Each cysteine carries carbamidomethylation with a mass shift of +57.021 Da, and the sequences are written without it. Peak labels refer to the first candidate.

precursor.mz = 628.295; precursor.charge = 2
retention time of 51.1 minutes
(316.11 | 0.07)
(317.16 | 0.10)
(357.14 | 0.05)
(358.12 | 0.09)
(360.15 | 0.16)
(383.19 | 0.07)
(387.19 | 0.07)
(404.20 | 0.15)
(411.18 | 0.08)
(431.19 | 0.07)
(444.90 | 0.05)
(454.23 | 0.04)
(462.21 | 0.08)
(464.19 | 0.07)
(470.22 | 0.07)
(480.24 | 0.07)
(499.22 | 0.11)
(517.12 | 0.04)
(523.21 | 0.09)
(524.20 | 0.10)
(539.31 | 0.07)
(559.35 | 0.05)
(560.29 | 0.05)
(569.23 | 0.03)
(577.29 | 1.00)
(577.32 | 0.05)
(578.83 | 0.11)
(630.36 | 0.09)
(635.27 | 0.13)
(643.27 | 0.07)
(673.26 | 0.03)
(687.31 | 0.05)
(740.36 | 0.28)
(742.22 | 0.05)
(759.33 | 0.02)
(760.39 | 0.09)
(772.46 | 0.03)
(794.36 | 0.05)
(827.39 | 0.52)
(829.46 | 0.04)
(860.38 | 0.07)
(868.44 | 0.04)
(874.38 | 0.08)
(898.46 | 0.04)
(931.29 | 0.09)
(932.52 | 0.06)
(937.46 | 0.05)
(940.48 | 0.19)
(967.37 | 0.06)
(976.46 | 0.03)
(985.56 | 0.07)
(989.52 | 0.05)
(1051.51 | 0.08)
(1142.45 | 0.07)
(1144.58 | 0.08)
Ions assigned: [(316.11, "b3"), (360.15, "internal PFD"), (411.18, "b4-H2O"), (431.19, "internal PFDA"), (577.29, "y5"), (740.36, "y6"), (827.39, "y7"), (940.48, "y8"), (1051.51, "y9-H2O")]
Top hit: EGELSYPFDAK
Reliability: 90%
Calculated monoisotopic mass: 1254.5768 Da | Bonds covered: 4 of 10 | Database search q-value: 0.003 | Observed mass: 1254.575 Da | Order taken from the database: E1-E3, P7-K11

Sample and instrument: Digestion enzyme: trypsin. Which instrument? timsTOF Pro.